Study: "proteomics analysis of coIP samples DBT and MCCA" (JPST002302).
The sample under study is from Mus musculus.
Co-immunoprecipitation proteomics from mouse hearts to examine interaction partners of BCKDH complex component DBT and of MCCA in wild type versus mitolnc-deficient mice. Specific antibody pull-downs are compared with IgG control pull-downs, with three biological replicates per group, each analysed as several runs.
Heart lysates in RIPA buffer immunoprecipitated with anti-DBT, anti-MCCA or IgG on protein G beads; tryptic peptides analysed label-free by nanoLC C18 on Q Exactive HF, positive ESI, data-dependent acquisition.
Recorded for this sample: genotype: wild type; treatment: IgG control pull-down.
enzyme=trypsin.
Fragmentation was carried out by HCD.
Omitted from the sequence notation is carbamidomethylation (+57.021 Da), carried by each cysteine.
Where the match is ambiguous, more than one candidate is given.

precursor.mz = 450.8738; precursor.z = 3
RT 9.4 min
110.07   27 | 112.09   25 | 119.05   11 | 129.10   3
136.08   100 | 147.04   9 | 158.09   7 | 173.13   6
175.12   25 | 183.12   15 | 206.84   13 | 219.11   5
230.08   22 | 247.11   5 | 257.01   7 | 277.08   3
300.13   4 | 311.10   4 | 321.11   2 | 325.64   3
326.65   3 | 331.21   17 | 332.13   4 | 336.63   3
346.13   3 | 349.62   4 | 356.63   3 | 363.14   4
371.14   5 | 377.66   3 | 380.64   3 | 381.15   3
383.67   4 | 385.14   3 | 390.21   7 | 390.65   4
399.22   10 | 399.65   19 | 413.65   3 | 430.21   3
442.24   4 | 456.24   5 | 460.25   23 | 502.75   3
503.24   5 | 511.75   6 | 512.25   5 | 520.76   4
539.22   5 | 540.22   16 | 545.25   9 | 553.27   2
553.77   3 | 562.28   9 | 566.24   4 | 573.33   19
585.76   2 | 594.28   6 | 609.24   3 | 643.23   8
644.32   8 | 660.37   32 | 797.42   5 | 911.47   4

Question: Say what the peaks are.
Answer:
- 175.12: y1 +R
- 331.21: y3 +GV
- 460.25: y4 +E
- 573.33: y5 +I
- 660.37: y6 +S
- 797.42: y7 +H
- 399.22: y7++
- 911.47: y8 +N
- 456.24: y8++
- 520.76: y9++ +E
- 594.28: y10++ +M(+15.99)
- 311.10: b2 +YM(+15.99)
- 346.13: b5++ +ENH
- 539.22: b9++
- 158.09: y1-NH3
- 442.24: y4-H2O
- 390.21: y7-H2O++
- 511.75: y9-H2O++
- 512.25: y9-NH3++
- 562.28: y10-CH4SO++
- 585.76: y10-NH3++
- 247.11: b2-CH4SO
- 380.64: b6-H2O++
- 277.08: internal-M(+15.99)E
- 363.14: internal-ENH-H2O
- 381.15: internal-ENH
- 110.07: H immonium
- 112.09: R-NH3 immonium
- 136.08: Y immonium

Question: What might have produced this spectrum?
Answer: YM(+15.99)ENHSIEGVR
Certainty: 99%

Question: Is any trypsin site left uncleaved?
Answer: Zero missed sites.